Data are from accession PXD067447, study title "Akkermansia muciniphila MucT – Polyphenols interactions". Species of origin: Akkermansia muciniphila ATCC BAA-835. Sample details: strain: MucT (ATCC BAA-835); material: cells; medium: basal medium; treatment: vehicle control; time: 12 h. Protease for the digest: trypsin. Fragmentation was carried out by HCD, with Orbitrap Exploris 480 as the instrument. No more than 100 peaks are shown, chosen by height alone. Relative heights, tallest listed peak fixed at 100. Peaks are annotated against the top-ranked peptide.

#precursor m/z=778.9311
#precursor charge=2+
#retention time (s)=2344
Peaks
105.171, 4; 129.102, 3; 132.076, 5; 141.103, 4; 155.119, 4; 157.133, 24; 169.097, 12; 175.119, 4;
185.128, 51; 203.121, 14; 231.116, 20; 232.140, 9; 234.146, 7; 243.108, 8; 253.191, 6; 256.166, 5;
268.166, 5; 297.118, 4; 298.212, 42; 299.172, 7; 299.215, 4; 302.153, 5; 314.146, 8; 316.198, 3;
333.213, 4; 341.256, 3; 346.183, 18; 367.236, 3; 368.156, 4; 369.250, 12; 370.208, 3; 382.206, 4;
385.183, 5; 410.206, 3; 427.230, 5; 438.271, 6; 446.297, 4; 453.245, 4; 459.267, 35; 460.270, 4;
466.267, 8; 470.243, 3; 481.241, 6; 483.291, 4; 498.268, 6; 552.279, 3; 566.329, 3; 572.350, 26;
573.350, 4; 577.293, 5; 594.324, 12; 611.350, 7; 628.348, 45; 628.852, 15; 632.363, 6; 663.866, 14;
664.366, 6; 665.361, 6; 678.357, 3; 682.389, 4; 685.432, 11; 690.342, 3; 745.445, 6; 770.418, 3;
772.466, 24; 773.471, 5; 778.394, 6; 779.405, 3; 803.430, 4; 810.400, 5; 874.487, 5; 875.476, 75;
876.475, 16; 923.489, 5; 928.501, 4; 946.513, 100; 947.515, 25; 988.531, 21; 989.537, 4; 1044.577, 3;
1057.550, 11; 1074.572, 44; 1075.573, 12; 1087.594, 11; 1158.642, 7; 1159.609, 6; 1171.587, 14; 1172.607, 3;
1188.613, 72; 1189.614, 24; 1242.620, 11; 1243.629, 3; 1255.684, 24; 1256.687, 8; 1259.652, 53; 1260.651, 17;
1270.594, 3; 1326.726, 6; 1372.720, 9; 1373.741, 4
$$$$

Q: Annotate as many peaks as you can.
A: {"175.119": "y1", "232.140": "y2", "346.183": "y3", "459.267": "y4", "572.350": "y5", "685.432": "y6", "772.466": "y7", "875.476": "y8", "946.513": "y9", "1074.572": "y10", "1188.613": "y11", "1259.652": "y12", "185.128": "b2", "298.212": "b3", "369.250": "b4", "483.291": "b5", "611.350": "b6", "682.389": "b7", "928.501": "y9-18", "1057.550": "y10-17", "1171.587": "y11-17", "1242.620": "y12-17", "678.357": "y13-17^2", "466.267": "b5-17", "594.324": "b6-17", "665.361": "b7-17", "157.133": "a2", "341.256": "a4", "770.418": "precursor-17^2", "243.108": "internal NQ", "299.172": "internal LAN", "314.146": "internal ANQ", "385.183": "internal ANQA", "427.230": "internal LANQ", "299.215": "b3 13C", "460.270": "y4 13C", "573.350": "y5 13C", "773.471": "y7 13C", "876.475": "y8 13C", "947.515": "y9 13C", "1075.573": "y10 13C", "1189.614": "y11 13C", "1243.629": "y12-17 13C", "1260.651": "y12 13C"}

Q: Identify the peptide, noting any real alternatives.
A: ALLANQACSLILNGR (confidence 0.99)
Probably mixed in: VMAPAVNELADIVSK (2+, m/z 778.92): b2 231.116, y2 234.146, b3 302.153, y3 333.213, y4 446.297, b5 470.243, y6 632.363, y7 745.445, y8 874.487, y9 988.531, y10 1087.594, y11 1158.642, y12 1255.684, y13 1326.726